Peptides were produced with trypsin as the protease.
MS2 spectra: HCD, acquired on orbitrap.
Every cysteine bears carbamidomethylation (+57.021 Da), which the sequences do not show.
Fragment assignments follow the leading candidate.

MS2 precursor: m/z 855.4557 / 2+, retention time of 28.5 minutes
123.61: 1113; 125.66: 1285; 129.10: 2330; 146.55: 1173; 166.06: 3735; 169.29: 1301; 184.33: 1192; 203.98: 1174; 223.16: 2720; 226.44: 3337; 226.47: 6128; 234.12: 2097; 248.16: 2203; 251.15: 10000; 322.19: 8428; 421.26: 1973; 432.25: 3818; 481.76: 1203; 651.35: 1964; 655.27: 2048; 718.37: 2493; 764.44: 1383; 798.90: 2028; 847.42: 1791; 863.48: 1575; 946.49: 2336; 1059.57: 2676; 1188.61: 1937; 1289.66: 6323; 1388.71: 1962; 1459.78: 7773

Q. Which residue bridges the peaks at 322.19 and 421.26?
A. Taking the difference yields 99.07, in agreement with valine (V), residue mass 99.07.

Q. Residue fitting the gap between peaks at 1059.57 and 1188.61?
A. Observed 129.04, residue mass 129.04, matched to glutamate (E).

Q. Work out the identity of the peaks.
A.
248.16,y2
432.25,y4
718.37,y7
847.42,y8
946.49,y9
1059.57,y10
1188.61,y11
1289.66,y12
1388.71,y13
1459.78,y14
251.15,b2
322.19,b3
421.26,b4
651.35,b6
129.10,y1-H2O
223.16,a2

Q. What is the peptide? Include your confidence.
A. IHAVTELVEGQTPSTK
Probability: 0.99

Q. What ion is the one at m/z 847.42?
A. mz=847.42; ion=y8; description=the last 8 residues (EGQTPSTK), charge 1+

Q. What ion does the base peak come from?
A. m/z: 251.15 | Ion: b2 | Description: the first 2 residues (IH), charge 1+